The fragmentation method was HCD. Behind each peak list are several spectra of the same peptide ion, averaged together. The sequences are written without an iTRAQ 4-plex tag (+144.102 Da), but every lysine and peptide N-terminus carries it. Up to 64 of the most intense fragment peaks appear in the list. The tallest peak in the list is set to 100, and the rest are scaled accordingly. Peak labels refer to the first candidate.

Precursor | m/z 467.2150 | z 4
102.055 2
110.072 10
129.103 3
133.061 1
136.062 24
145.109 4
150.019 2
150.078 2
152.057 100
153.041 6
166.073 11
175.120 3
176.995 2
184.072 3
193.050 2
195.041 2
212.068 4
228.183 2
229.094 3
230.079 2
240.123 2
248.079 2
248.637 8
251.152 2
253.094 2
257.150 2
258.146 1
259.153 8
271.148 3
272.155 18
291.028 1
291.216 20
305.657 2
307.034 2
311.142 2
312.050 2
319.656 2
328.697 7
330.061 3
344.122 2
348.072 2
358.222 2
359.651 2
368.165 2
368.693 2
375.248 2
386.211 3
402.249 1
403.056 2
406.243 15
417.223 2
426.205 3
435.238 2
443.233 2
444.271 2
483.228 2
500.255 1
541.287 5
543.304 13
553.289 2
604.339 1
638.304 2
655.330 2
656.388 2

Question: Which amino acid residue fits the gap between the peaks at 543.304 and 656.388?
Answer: Measured gap 113.084 versus residue mass 113.084: a match to leucine or isoleucine (L/I).

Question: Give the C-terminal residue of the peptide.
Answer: Residue: lysine (K).

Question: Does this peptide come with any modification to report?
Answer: Yes: phosphorylation on S3.

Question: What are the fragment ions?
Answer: y1 +K at 291.216; y2 +D at 406.243; y3 +H at 543.304; y3++ at 272.155; y4 +I at 656.388; y4++ at 328.697; y5++ +D at 386.211; y6++ +N at 443.233; y7++ +N at 500.255; b1 +N at 259.153; b2 +V at 358.222; b4-H3PO4 at 541.287; b5-H3PO4 at 655.330; int. NND at 344.122; imm. H at 110.072; intact tag at 145.109

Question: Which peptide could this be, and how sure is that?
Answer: NVS[+79.9663]NNNNNDIHDK [99%]

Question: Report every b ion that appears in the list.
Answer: b1 and b2.

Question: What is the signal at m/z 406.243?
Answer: m/z 406.243 is due to y2, that is, the last 2 residues (DK), charge 1+.